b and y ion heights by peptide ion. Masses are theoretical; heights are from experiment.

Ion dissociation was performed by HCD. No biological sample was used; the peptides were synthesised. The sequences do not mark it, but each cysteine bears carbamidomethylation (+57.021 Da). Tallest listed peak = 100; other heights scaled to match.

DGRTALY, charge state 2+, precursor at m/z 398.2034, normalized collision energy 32
m/z:182.081 | i:85 | ann:y1
m/z:295.165 | i:5 | ann:y2
m/z:329.157 | i:9 | ann:b3
m/z:430.204 | i:17 | ann:b4
m/z:501.242 | i:100 | ann:b5
m/z:614.326 | i:70 | ann:b6

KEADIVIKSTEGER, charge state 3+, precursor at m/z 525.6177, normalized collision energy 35
m/z:175.119 | i:16 | ann:y1
m/z:258.145 | i:5 | ann:b2
m/z:329.182 | i:4 | ann:b3
m/z:361.183 | i:20 | ann:y3
m/z:403.704 | i:23 | ann:y7(2+)
m/z:444.209 | i:11 | ann:b4
m/z:460.246 | i:8 | ann:y8(2+)
m/z:490.226 | i:13 | ann:y4
m/z:492.790 | i:1 | ann:b9(2+)
m/z:509.780 | i:6 | ann:y9(2+)
m/z:557.293 | i:22 | ann:b5
m/z:566.322 | i:10 | ann:y10(2+)
m/z:591.273 | i:25 | ann:y5
m/z:623.836 | i:5 | ann:y11(2+)
m/z:656.361 | i:25 | ann:b6
m/z:659.354 | i:16 | ann:y12(2+)
m/z:678.305 | i:100 | ann:y6
m/z:723.875 | i:17 | ann:y13(2+)
m/z:769.445 | i:10 | ann:b7
m/z:806.400 | i:46 | ann:y7
m/z:919.484 | i:22 | ann:y8
m/z:1018.553 | i:7 | ann:y9

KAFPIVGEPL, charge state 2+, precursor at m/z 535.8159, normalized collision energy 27
m/z:132.102 | i:1 | ann:y1
m/z:229.155 | i:100 | ann:y2
m/z:347.208 | i:8 | ann:b3
m/z:357.221 | i:1 | ann:b7(2+)
m/z:415.219 | i:2 | ann:y4
m/z:421.742 | i:2 | ann:b8(2+)
m/z:514.287 | i:3 | ann:y5
m/z:557.345 | i:6 | ann:b5
m/z:656.413 | i:22 | ann:b6
m/z:713.434 | i:5 | ann:b7
m/z:724.424 | i:6 | ann:y7
m/z:842.477 | i:78 | ann:b8
m/z:871.492 | i:3 | ann:y8

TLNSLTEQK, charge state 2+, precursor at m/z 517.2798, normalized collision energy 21
m/z:147.113 | i:3 | ann:y1
m/z:215.139 | i:55 | ann:b2
m/z:275.171 | i:4 | ann:y2
m/z:329.182 | i:6 | ann:b3
m/z:404.214 | i:3 | ann:y3
m/z:410.214 | i:8 | ann:y7(2+)
m/z:416.214 | i:3 | ann:b4
m/z:466.756 | i:5 | ann:y8(2+)
m/z:505.262 | i:14 | ann:y4
m/z:529.298 | i:3 | ann:b5
m/z:618.346 | i:7 | ann:y5
m/z:630.346 | i:1 | ann:b6
m/z:705.378 | i:17 | ann:y6
m/z:819.421 | i:100 | ann:y7
m/z:887.447 | i:1 | ann:b8
m/z:932.505 | i:1 | ann:y8

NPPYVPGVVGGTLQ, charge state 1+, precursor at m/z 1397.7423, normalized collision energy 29
m/z:212.103 | i:3 | ann:b2
m/z:309.156 | i:2 | ann:b3
m/z:472.219 | i:5 | ann:b4
m/z:475.251 | i:3 | ann:y5
m/z:571.287 | i:19 | ann:b5
m/z:574.320 | i:5 | ann:y6
m/z:668.340 | i:1 | ann:b6
m/z:725.362 | i:2 | ann:b7
m/z:824.430 | i:11 | ann:b8
m/z:827.462 | i:100 | ann:y9
m/z:923.499 | i:10 | ann:b9
m/z:926.531 | i:8 | ann:y10
m/z:980.520 | i:2 | ann:b10
m/z:1037.542 | i:1 | ann:b11
m/z:1138.589 | i:2 | ann:b12
m/z:1186.647 | i:8 | ann:y12
m/z:1251.673 | i:4 | ann:b13
m/z:1283.699 | i:30 | ann:y13

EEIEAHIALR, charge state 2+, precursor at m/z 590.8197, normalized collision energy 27
m/z:175.119 | i:20 | ann:y1
m/z:259.092 | i:76 | ann:b2
m/z:288.203 | i:12 | ann:y2
m/z:305.195 | i:11 | ann:y5(2+)
m/z:340.714 | i:18 | ann:y6(2+)
m/z:359.240 | i:47 | ann:y3
m/z:372.177 | i:18 | ann:b3
m/z:405.235 | i:23 | ann:y7(2+)
m/z:461.777 | i:100 | ann:y8(2+)
m/z:472.324 | i:42 | ann:y4
m/z:501.219 | i:12 | ann:b4
m/z:526.298 | i:23 | ann:y9(2+)
m/z:572.256 | i:8 | ann:b5
m/z:609.383 | i:77 | ann:y5
m/z:680.420 | i:75 | ann:y6
m/z:709.315 | i:15 | ann:b6
m/z:809.463 | i:80 | ann:y7
m/z:822.399 | i:10 | ann:b7
m/z:893.436 | i:6 | ann:b8
m/z:922.547 | i:40 | ann:y8
m/z:1006.520 | i:6 | ann:b9

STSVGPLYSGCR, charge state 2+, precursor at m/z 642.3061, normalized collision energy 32
m/z:175.119 | i:3 | ann:y1
m/z:189.087 | i:12 | ann:b2
m/z:276.119 | i:6 | ann:b3
m/z:375.187 | i:1 | ann:b4
m/z:378.179 | i:2 | ann:y6(2+)
m/z:392.171 | i:5 | ann:y3
m/z:426.705 | i:16 | ann:y7(2+)
m/z:432.209 | i:2 | ann:b5
m/z:455.216 | i:8 | ann:y8(2+)
m/z:479.203 | i:20 | ann:y4
m/z:504.750 | i:2 | ann:y9(2+)
m/z:642.266 | i:23 | ann:y5
m/z:755.350 | i:7 | ann:y6
m/z:852.403 | i:55 | ann:y7
m/z:909.425 | i:100 | ann:y8
m/z:1008.493 | i:11 | ann:y9
m/z:1095.525 | i:14 | ann:y10

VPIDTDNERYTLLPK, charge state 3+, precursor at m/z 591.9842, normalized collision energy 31
m/z:147.113 | i:5 | ann:y1
m/z:197.128 | i:13 | ann:b2
m/z:244.166 | i:76 | ann:y2
m/z:357.250 | i:5 | ann:y3
m/z:567.319 | i:11 | ann:y9(2+)
m/z:624.833 | i:2 | ann:y10(2+)
m/z:652.810 | i:4 | ann:b11(2+)
m/z:675.357 | i:20 | ann:y11(2+)
m/z:709.352 | i:5 | ann:b12(2+)
m/z:732.870 | i:100 | ann:y12(2+)
m/z:789.412 | i:71 | ann:y13(2+)
m/z:837.938 | i:38 | ann:y14(2+)